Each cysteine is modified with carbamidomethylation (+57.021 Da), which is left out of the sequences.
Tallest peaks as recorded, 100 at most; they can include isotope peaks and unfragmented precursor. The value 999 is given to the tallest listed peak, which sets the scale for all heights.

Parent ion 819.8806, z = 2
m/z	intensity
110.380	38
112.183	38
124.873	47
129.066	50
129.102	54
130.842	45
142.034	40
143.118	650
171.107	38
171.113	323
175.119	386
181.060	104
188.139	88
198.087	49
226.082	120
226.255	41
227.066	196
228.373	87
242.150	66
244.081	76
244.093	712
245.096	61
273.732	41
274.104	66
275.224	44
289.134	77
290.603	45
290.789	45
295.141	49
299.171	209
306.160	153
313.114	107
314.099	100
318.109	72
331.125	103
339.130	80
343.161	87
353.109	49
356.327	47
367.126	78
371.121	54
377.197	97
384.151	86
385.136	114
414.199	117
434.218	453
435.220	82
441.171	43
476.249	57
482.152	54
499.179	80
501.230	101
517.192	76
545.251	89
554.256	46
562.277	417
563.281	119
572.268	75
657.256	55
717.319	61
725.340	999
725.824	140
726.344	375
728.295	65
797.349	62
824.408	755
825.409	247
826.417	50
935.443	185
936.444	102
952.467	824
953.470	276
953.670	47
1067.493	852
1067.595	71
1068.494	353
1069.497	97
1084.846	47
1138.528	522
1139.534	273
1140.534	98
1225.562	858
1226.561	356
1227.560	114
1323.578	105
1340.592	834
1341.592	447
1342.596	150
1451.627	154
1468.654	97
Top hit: GLQDSADQVYQGAMR
Confidence in the match: 99%
Calculated mass: 1637.7468 Da; Intensity explained: 84%; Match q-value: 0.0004; Neutral mass: 1637.747 Da; Residues whose order the peaks leave open: G1-L2
Annotation:
129.066: int GA
143.118: a2
171.113: b2
175.119: y1
242.150: int LQ
244.093: int QD
245.096: int QD iso1
274.104: int DSA
289.134: y2-NH3
299.171: b3
306.160: y2
313.114: int QDS-H2O
331.125: int QDS
343.161: int DQV
377.197: y3
414.199: b4
434.218: y4
435.220: y4 iso1
501.230: b5
545.251: y5-NH3
554.256: b6-H2O
562.277: y5
563.281: y5 iso1
572.268: b6
725.340: y6
725.824: y13-H2O^2
726.344: y6 iso1
797.349: b8-H2O
824.408: y7
825.409: y7 iso1
826.417: y7 iso2
935.443: y8-NH3
936.444: y8-NH3 iso1
952.467: y8
953.470: y8 iso1
1067.493: y9
1068.494: y9 iso1
1069.497: y9 iso2
1138.528: y10
1139.534: y10 iso1
1140.534: y10 iso2
1225.562: y11
1226.561: y11 iso1
1227.560: y11 iso2
1340.592: y12
1341.592: y12 iso1
1342.596: y12 iso2
1451.627: y13-NH3
1468.654: y13

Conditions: Digestion enzyme: trypsin. Spectra were acquired on Q Exactive.